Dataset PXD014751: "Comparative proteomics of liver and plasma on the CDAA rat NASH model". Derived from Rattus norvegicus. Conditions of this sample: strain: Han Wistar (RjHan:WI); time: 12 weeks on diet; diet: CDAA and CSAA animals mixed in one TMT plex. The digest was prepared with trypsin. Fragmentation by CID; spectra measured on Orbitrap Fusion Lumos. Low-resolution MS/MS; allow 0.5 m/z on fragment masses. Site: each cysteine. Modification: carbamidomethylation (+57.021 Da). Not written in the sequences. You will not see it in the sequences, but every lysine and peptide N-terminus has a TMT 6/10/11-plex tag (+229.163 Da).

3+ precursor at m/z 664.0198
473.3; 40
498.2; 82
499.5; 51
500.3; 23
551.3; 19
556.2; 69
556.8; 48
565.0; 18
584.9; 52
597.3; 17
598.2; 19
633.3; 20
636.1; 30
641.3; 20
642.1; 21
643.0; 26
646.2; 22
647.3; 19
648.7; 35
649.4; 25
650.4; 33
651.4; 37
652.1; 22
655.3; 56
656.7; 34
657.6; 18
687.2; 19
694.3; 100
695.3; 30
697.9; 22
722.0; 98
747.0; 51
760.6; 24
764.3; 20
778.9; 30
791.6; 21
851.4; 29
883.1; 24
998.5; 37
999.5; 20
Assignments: 498.2 = y(4), 597.3 = y(5), 694.3 = y(6), 655.3 = b(3), 851.4 = b(5), 998.5 = b(6), 556.2 = b(7)(2+), 584.9 = b(8)(2+), 648.7 = b(9)(2+), 747.0 = b(11)(2+), 695.3 = y(6) iso1, 999.5 = b(6) iso1
Potential peptides:
1. M(+15.99)MFPVFLGQPVPPER 55%
2. MM(+15.99)FPVFLGQPVPPER 35%
Protein: glutathione transferase (Gstt3, A0A8I6GKZ0)